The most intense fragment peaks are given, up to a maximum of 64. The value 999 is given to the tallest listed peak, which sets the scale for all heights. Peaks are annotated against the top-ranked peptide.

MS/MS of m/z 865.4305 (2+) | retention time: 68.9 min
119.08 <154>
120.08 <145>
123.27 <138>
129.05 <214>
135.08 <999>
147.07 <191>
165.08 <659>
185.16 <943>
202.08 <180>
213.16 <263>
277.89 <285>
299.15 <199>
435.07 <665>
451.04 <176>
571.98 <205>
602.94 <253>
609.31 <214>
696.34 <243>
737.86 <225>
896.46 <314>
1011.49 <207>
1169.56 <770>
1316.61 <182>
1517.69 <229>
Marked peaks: 120.08: imm. F | 185.16: a_2+ | 202.08: internal SN | 213.16: b_2+ | 609.31: y_4+ | 696.34: y_5+ | 896.46: y_7+ | 1011.49: y_8+ | 1169.56: y_10+ | 1316.61: y_11+ | 1517.69: y_13+
Peptide candidates:
#1 VISNFGTDSISWFTR (confidence 99%)
Calculated mass: 1728.8471 Da
Precursor mass error: -0.4 ppm
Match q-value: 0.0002
Protein match: Vacuolar morphogenesis protein 6 (VAM6, Q07468)
Taxon: Saccharomyces cerevisiae
Observed mass: 1728.846 Da
Residues the ladder does not order: V1-I2, S3-N4, G6-T7, S9-I10, W12-R15

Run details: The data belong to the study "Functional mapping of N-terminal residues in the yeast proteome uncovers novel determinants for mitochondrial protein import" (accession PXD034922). The sample is from Saccharomyces cerevisiae. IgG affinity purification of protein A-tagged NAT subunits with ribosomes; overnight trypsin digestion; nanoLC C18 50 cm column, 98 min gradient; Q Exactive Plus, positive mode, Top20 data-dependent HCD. The proteins had been digested by trypsin. The experiment used HCD for fragmentation.